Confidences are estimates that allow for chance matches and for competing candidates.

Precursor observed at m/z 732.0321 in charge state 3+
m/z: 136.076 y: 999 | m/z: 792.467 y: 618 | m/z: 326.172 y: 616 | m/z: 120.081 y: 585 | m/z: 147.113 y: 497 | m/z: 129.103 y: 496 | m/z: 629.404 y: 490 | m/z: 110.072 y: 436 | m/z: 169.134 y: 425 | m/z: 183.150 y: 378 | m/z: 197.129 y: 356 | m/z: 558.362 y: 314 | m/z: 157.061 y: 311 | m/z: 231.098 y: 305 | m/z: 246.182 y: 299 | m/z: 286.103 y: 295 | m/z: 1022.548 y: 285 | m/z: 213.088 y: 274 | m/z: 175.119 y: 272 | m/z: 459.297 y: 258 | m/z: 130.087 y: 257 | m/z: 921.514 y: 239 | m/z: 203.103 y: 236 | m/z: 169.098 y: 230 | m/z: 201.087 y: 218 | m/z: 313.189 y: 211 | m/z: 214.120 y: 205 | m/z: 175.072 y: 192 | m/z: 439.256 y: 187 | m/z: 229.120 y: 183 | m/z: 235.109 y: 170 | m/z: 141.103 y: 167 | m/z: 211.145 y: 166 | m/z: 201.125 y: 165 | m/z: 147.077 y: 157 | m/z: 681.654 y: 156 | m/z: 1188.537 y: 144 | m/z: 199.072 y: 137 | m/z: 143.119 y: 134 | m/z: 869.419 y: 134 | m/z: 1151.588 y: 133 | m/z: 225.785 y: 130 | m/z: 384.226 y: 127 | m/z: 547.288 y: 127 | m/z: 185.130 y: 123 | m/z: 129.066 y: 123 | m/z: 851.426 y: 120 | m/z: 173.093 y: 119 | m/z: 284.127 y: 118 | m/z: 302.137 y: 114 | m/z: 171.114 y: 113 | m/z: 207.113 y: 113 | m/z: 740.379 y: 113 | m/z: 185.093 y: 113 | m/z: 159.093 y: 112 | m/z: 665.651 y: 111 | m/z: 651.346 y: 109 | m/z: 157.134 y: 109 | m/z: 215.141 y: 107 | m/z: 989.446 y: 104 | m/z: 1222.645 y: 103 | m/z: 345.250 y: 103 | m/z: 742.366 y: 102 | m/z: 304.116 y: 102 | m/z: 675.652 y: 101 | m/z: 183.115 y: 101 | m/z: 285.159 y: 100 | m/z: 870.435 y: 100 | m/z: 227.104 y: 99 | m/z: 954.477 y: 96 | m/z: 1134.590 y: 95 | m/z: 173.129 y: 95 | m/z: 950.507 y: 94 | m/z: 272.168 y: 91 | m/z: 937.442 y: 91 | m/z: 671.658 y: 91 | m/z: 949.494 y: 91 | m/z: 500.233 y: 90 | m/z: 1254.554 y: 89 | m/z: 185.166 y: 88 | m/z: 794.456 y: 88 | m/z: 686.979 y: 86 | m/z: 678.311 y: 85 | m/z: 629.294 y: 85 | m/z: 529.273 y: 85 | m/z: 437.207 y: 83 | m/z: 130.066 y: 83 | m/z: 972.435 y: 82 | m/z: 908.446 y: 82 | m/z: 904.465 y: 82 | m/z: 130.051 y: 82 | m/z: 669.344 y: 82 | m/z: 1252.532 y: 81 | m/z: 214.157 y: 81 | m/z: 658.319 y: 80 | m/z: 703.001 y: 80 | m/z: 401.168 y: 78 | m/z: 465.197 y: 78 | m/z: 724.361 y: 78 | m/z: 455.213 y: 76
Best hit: SSEPVELTEAETEYAVNVVK (prob. 99%)
PTMs: none; Precursor neutral mass: 2193.074 Da; Stretches of unproven order: E6-L7, T8-E9
Fragment assignments: [(147.113, "y1"), (246.182, "y2"), (345.250, "y3"), (173.129, "y3²⁺"), (459.297, "y4"), (558.362, "y5"), (629.404, "y6"), (792.467, "y7"), (921.514, "y8"), (1022.548, "y9"), (1151.588, "y10"), (1222.645, "y11"), (175.072, "b2"), (304.116, "b3"), (401.168, "b4"), (500.233, "b5"), (742.366, "b7"), (972.435, "b9"), (129.103, "y1-H2O"), (130.087, "y1-NH3"), (904.465, "y8-NH3"), (1134.590, "y10-NH3"), (157.061, "b2-H2O"), (286.103, "b3-H2O"), (724.361, "b7-H2O"), (147.077, "a2"), (284.127, "TEA-H2O internal"), (285.159, "AVN internal"), (302.137, "TEA internal"), (313.189, "VNV internal"), (326.172, "EPV internal"), (384.226, "AVNV internal"), (439.256, "PVEL internal"), (455.213, "EPVE internal"), (465.197, "TEYA internal"), (669.344, "PVELTE internal"), (136.076, "immonium Y")]

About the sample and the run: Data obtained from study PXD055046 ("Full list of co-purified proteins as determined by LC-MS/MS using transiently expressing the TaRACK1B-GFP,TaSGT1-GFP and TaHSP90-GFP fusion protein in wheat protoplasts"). The specimen is from Triticum aestivum. GFP-tagged wheat proteins TaRACK1B, TaSGT1 and TaHSP90 were transiently expressed in wheat protoplasts and immunoprecipitated to identify their co-purifying interacting proteins by LC-MS/MS. Each run holds the pull-down of one bait protein. Sample details: material: protoplasts; genotype: transient expression of TaSGT1-GFP; treatment: bait TaSGT1-GFP; time: 16 h after transfection; extract: immunoprecipitation eluate. The sample was digested using trypsin. Fragmentation was done with HCD.